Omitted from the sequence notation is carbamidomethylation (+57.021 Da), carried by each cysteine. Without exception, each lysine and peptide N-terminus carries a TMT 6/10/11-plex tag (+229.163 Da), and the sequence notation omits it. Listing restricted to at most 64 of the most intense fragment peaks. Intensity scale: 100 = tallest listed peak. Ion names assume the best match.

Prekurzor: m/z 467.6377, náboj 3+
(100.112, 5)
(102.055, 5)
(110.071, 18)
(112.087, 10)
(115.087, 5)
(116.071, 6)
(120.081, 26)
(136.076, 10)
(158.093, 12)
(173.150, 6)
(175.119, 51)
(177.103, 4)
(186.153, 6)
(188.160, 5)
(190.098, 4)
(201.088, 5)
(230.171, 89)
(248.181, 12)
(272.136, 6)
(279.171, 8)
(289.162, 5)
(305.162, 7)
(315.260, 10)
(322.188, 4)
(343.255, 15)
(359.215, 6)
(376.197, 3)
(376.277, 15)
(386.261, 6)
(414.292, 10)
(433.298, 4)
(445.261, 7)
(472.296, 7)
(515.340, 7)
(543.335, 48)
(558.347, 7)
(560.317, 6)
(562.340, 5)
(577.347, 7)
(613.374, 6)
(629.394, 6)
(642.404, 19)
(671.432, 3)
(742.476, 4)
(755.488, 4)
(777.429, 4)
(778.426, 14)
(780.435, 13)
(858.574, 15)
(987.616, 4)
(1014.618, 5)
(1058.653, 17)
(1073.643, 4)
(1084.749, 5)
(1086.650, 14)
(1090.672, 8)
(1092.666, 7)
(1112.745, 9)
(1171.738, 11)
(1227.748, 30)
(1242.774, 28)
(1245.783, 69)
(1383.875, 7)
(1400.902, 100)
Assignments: y1 at 175.119, y2 at 289.162, y5 at 858.574, y6 at 987.616, y7 at 1058.653, b1 at 343.255, b2 at 414.292, b3 at 543.335, b4 at 642.404, b5 at 755.488, b6 at 1112.745, y1-NH3 at 158.093, y2-NH3 at 272.136, y3-NH3 at 629.394, y4-NH3 at 742.476, a1 at 315.260, a3 at 515.340, a6 at 1084.749, prec at 1400.902, immonium E at 102.055, immonium R-NH3 at 112.087, tag ion at 230.171
Possible peptides:
1) LAEVIKNR	very high, 99%
Modified residues: only the fixed ones
Calculated mass: 1399.8917 Da
Precursor error: -0.3 ppm
Cleavages seen: 7 of 7
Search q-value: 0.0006
Source protein: Ubiquitin carboxyl-terminal hydrolase 19 (USP19, O94966)
Protein's organism: Homo sapiens

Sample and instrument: Sample species: Homo sapiens. Digest: trypsin. Which instrument? Q Exactive HF-X. Where isotope peaks gave a fragment's charge, it was converted to its singly charged m/z.